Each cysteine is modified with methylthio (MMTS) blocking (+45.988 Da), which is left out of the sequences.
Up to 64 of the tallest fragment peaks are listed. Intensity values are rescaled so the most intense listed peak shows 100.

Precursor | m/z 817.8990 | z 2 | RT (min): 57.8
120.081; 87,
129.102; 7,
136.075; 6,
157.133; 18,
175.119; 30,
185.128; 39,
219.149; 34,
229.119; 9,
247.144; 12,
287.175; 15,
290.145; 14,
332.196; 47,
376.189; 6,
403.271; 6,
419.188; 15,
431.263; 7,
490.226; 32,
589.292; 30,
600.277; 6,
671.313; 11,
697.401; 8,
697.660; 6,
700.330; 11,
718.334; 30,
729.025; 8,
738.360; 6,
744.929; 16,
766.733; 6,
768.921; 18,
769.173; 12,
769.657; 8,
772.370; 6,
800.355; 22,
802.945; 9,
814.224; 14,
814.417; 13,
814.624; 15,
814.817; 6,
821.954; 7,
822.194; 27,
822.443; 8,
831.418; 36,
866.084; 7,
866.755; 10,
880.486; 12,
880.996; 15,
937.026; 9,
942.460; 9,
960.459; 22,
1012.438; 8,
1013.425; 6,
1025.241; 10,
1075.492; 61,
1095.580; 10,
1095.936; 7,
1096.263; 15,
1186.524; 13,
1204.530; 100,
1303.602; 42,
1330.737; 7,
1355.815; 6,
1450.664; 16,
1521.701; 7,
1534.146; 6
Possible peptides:
1. LAFVEDELEVAEDR - secure, 99%
Chemical formula: C71H111N17O27
Monoisotopic mass: 1633.7835 Da
Precursor error: -0.1 ppm
Bonds covered: 13 of 13
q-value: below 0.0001
Observed mass: 1633.783 Da
Assignments:
120.081; 87 [F immonium],
129.102; 7 [n/a],
136.075; 6 [n/a],
157.133; 18 [a2],
175.119; 30 [y1],
185.128; 39 [b2],
219.149; 34 [int(FV-CO)],
229.119; 9 [int(VE)],
247.144; 12 [int(FV)],
287.175; 15 [n/a],
290.145; 14 [y2],
332.196; 47 [b3],
376.189; 6 [n/a],
403.271; 6 [a4],
419.188; 15 [y3],
431.263; 7 [b4],
490.226; 32 [y4],
589.292; 30 [y5],
600.277; 6 [n/a],
671.313; 11 [n/a],
697.401; 8 [n/a],
697.660; 6 [n/a],
700.330; 11 [y6-H2O],
718.334; 30 [y6],
729.025; 8 [n/a],
738.360; 6 [n/a],
744.929; 16 [n/a],
766.733; 6 [n/a],
768.921; 18 [n/a],
769.173; 12 [n/a],
769.657; 8 [n/a],
772.370; 6 [n/a],
800.355; 22 [n/a],
802.945; 9 [n/a],
814.224; 14 [n/a],
814.417; 13 [n/a],
814.624; 15 [n/a],
814.817; 6 [n/a],
821.954; 7 [n/a],
822.194; 27 [n/a],
822.443; 8 [n/a],
831.418; 36 [y7],
866.084; 7 [n/a],
866.755; 10 [n/a],
880.486; 12 [n/a],
880.996; 15 [n/a],
937.026; 9 [n/a],
942.460; 9 [n/a],
960.459; 22 [y8],
1012.438; 8 [n/a],
1013.425; 6 [n/a],
1025.241; 10 [n/a],
1075.492; 61 [y9],
1095.580; 10 [n/a],
1095.936; 7 [n/a],
1096.263; 15 [n/a],
1186.524; 13 [y10-H2O],
1204.530; 100 [y10],
1303.602; 42 [y11],
1330.737; 7 [n/a],
1355.815; 6 [n/a],
1450.664; 16 [y12],
1521.701; 7 [y13],
1534.146; 6 [n/a]

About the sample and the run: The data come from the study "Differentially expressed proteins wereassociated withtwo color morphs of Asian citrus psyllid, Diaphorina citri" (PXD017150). This sample is of Diaphorina citri origin. The digesting enzyme was trypsin. Instrument used: Q Exactive.